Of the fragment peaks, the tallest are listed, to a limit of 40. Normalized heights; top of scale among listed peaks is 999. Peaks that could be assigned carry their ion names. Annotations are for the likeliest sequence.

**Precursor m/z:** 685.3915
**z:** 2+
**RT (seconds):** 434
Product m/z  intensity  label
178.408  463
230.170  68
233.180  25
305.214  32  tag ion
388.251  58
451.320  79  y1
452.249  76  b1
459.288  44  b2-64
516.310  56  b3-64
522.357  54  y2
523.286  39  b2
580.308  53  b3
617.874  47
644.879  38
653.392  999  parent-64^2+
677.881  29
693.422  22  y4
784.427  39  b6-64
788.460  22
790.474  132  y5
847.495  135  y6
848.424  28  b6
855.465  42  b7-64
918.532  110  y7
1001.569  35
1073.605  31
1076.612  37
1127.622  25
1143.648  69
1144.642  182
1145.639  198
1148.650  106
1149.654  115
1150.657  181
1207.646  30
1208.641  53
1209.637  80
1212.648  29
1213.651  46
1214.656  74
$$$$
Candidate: (tmtpro)-M(ox)AGPGNAK(tmtpro)
Estimated confidence: 0.99
Not ruled out: nothing close
Chemical formula: C46[13C]14H102N12[15N]4O17S
Precursor error: +0.3 ppm
Share of listed intensity explained: 49%
Backbone bonds with an ion: 6 of 7
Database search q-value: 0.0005
Protein: Dystroglycan 1 (DAG1, Q14118)
Location: 242-249
Species: Homo sapiens
Measured neutral mass: 1368.768 Da
Peptide ends: one end was not made by the enzyme
Order taken from the database: G5-N6

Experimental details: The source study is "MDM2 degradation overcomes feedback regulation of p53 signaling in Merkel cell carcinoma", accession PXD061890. Material from Homo sapiens was analysed. Digestion was done with trypsin. Run on Orbitrap Fusion Lumos, fragmented with HCD.